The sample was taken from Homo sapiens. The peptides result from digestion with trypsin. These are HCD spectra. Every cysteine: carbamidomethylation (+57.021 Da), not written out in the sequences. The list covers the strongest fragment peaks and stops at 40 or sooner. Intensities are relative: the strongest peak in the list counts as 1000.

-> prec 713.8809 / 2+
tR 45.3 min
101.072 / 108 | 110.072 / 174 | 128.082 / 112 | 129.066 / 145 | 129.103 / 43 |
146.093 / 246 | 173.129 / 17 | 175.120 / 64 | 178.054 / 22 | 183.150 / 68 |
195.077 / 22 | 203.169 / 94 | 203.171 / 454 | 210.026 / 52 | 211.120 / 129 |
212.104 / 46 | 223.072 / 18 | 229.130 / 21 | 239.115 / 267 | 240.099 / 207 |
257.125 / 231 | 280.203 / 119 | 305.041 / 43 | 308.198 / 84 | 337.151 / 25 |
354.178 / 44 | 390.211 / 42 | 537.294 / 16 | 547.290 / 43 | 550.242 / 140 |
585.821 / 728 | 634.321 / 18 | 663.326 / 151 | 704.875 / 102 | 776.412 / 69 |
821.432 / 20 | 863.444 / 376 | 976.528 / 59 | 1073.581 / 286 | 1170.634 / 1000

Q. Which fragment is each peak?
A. 101.072 = a1; 175.120 = y1; 229.130 = a2; 239.115 = b2-H2O; 240.099 = b2-NH3; 257.125 = b2; 308.198 = int(PPI); 337.151 = b3-NH3; 354.178 = b3; 390.211 = y3; 537.294 = y9²⁺; 547.290 = b5-NH3; 550.242 = y4; 585.821 = y10²⁺; 634.321 = b6-NH3; 663.326 = y5; 704.875 = p-H2O²⁺; 776.412 = y6; 863.444 = y7; 976.528 = y8; 1073.581 = y9; 1170.634 = y10

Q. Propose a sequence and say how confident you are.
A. QQPPISLICSQR
Assignment confidence: high, 99%

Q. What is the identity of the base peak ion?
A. The ion y10 accounts for m/z 1170.634: the last 10 residues (PPISLICSQR), charge 1+.

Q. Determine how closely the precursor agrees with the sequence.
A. Taking 713.8772 as the calculated m/z, the error equals +5.2 ppm.

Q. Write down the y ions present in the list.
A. y1, y3, y4, y5, y6, y7, y8, y9 and y10.

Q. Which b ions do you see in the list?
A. b2 and b3.